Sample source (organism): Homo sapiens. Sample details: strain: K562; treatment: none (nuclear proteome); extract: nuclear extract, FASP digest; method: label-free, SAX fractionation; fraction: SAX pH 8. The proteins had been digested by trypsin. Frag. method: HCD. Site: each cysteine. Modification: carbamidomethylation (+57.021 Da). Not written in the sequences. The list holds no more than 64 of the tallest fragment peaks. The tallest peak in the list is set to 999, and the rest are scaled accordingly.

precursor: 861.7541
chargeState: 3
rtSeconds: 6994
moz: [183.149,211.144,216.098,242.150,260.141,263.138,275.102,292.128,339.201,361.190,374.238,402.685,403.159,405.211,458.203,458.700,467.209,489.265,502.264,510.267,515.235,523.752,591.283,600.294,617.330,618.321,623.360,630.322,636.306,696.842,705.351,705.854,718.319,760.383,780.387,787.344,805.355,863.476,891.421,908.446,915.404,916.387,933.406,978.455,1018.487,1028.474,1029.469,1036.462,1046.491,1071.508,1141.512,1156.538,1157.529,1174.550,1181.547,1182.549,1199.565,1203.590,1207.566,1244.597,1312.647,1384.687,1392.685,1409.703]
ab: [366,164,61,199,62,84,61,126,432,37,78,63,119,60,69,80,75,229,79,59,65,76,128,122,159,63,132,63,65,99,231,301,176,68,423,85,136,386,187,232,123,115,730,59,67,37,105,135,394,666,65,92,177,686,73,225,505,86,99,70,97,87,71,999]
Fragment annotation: [(374.24, "y_3+"), (489.27, "y_4+"), (617.33, "y_5+"), (780.39, "y_6+"), (908.45, "y_7+"), (1071.51, "y_8+"), (1199.57, "y_9+"), (600.29, "y_9++"), (1312.65, "y_10+"), (1409.70, "y_11+"), (705.35, "y_11++"), (260.14, "b_2+"), (361.19, "b_3+"), (718.32, "b_6+"), (805.36, "b_7+"), (933.41, "b_8+"), (467.21, "b_8++"), (1046.49, "b_9+"), (523.75, "b_9++"), (1174.55, "b_10+"), (636.31, "b_11++"), (1384.69, "b_12+"), (891.42, "y_7-NH3+"), (1181.55, "y_9-H2O+"), (1182.55, "y_9-NH3+"), (591.28, "y_9-H2O++"), (1392.69, "y_11-NH3+"), (696.84, "y_11-NH3++"), (760.38, "y_12-H2O++"), (787.34, "b_7-H2O+"), (915.40, "b_8-H2O+"), (916.39, "b_8-NH3+"), (458.20, "b_8-H2O++"), (458.70, "b_8-NH3++"), (1028.47, "b_9-H2O+"), (1029.47, "b_9-NH3+"), (515.24, "b_9-NH3++"), (1156.54, "b_10-H2O+"), (1157.53, "b_10-NH3+"), (183.15, "int. PI-CO"), (211.14, "int. PI"), (216.10, "int. SQ"), (242.15, "int. QL"), (292.13, "int. QY"), (339.20, "int. LQP"), (405.21, "int. IQY"), (502.26, "int. PIQY"), (630.32, "int. PIQYQ"), (705.85, "y_11++ isotope")]
Best match: KMTQNDSQLQPIQYQYQDNIK
Est. probability: 0.99
Also possible: none
Molecular formula: C111H175N31O38S; Mass error: -1.2 ppm; Backbone bonds with an ion: 15 of 20; Protein: Chromosome-associated kinesin KIF4A (KIF4A, O95239); Protein positions: 542-562; Species: Homo sapiens; Observed mass: 2582.240 Da; Stretches of unproven order: K1-M2, Q4-D6, N19-K21